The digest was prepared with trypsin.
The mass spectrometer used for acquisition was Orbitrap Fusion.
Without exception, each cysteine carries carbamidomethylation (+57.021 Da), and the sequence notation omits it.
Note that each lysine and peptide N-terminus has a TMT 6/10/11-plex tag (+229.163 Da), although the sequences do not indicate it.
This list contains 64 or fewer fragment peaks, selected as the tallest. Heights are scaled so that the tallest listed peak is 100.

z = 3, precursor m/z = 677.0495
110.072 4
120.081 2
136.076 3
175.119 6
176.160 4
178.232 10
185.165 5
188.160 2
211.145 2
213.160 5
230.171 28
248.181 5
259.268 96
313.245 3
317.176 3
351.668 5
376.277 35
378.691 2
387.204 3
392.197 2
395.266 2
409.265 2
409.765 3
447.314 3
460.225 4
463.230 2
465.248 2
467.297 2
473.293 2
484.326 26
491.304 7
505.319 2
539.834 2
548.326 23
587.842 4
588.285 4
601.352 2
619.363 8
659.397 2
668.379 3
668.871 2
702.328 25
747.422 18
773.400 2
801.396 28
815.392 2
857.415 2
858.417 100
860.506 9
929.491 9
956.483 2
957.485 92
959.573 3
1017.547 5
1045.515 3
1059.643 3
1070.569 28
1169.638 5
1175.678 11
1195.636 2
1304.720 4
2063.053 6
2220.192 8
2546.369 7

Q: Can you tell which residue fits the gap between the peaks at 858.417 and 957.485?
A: The interval measures 99.068 and matches valine (V), residue mass 99.068.

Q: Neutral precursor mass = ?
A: With 1.00728 as the proton mass, (m/z − 1.00728) × 3 = 2028.127 Da.

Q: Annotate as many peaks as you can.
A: 376.277: y1 +K, 491.304: y2 +D, 548.326: y3 +G, 619.363: y4 +A, 747.422: y6 +AG, 860.506: y7 +L, 959.573: y8 +V, 460.225: b2 +DD, 588.285: b3 +Q, 702.328: b4 +N, 801.396: b5 +V, 858.417: b6 +G, 957.485: b7 +V, 1070.569: b8 +I, 1169.638: b9 +V, 473.293: y2-H2O, 601.352: y4-H2O, 773.400: a5, 929.491: a7, 185.165: internal VI-CO, 213.160: internal VI, 230.171: whole tag

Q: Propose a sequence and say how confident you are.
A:
1. DDQNVGVIVLAGAGDK [very strong]

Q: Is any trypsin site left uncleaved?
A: None present.

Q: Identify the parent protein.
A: 1,4-dihydroxy-2-naphthoyl-CoA synthase (menB, P23966), residues 52 to 67.